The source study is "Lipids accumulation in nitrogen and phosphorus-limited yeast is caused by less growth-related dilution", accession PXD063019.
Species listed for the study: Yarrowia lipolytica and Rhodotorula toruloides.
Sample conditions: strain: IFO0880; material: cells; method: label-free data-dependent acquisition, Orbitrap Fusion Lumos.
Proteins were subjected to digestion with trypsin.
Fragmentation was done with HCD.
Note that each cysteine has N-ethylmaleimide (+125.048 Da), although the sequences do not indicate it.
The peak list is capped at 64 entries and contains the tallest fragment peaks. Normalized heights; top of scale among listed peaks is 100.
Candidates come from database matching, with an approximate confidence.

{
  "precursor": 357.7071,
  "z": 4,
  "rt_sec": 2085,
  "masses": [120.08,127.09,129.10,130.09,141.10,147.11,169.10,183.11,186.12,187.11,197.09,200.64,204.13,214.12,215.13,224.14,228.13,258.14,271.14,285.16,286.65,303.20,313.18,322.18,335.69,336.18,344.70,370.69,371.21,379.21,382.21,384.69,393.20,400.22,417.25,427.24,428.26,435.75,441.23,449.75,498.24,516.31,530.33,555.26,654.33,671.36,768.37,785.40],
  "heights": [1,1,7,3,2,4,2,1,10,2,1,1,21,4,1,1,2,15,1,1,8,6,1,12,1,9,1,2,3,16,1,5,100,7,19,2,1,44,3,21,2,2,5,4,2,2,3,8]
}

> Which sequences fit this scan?
RRSDGVNIINVGK - secure, 99%

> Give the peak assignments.
393.20 is b7 2+, 204.13 is y2, 449.75 is b8 2+, 417.25 is y4, 258.14 is b4 2+, 186.12 is y2-H2O, 336.18 is b6 2+, 286.65 is b5 2+, 785.40 is b7, 129.10 is y1-H2O, 400.22 is y4-NH3, 303.20 is y3, 530.33 is y5, 384.69 is b7-NH3 2+, 147.11 is y1, 214.12 is int(VN), 555.26 is b5-NH3, 768.37 is b7-NH3, 130.09 is y1-NH3, 441.23 is b8-NH3 2+, 654.33 is b6-NH3, 671.36 is b6, 228.13 is int(NI), 187.11 is y2-NH3, 498.24 is b4-NH3, 271.14 is int(GVN)

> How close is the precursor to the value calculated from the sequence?
Expected m/z 357.7074; deviation -0.8 ppm.